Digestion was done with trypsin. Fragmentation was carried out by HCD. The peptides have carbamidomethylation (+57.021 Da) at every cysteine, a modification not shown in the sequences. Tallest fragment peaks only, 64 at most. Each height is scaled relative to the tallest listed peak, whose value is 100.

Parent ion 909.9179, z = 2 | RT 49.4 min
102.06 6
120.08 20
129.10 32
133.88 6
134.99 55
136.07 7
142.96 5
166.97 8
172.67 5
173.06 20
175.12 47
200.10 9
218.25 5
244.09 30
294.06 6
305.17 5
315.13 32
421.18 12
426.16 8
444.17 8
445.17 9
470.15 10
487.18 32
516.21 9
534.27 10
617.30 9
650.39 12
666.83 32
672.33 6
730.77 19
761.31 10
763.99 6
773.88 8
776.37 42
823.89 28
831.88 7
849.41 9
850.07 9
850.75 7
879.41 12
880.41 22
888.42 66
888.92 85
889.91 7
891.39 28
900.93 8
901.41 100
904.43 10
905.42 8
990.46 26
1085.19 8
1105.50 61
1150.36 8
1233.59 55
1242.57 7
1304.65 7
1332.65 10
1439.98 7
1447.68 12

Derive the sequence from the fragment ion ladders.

For the precursor at m/z 909.9179 in charge state 2+, the neutral mass is 1817.821 Da.

y series, C-terminal residue first, counted from water plus a proton (19.018):
y1 175.12: +156.10 = R
y3 421.18: +246.06 = possibly D + M
y4 534.27: +113.09 = L/I
y6 776.37: +242.10 = possibly N + Q
y7 891.39: +115.02 = D
y8 990.46: +99.07 = V
y9 1105.50: +115.04 = D
y10 1233.59: +128.09 = K
y11 1332.65: +99.06 = V
y12 1447.68: +115.03 = D
Last y ion to MH+: 371.15 = a gap that this step does not resolve

Stepping through the b ions from the N-terminus, beginning from a proton (1.007):
b? 173.06: +172.05 = possibly D + G
b? 244.09: +71.03 = A
b? 487.18: +243.09 = possibly D + Q, or E + N, or G + W

From b 244.09, y 1447.68 and the neutral mass: 128.07 = Q

So far the sequence reads <gap 172.05>AQDVKDVD<gap 242.10>L<gap 246.06>R, with masses in place of the unread parts. Mass does not tell L from I, so L stands for either.

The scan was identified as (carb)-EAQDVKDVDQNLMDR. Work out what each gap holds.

The gap of 172.05 is (carb)-E, calculated 172.048.
The gap of 242.10 is QN, calculated 242.102.
The gap of 246.06 is MD, calculated 246.067.
Calculated mass 1817.821 Da; observed 1817.821 Da.

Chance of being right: 0.99
Marked peaks: 175.12 y1 | 421.18 y3 | 534.27 y4 | 776.37 y6 | 891.39 y7 | 990.46 y8 | 1105.50 y9 | 1233.59 y10 | 617.30 y10 2+ | 1332.65 y11 | 666.83 y11 2+ | 1447.68 y12 | 823.89 y14 2+ | 173.06 b1 | 244.09 b2 | 487.18 b4 | 470.15 b4-NH3 | 901.41 p-NH3 2+ | 200.10 int AQ | 315.13 int AQD | 102.06 imm. E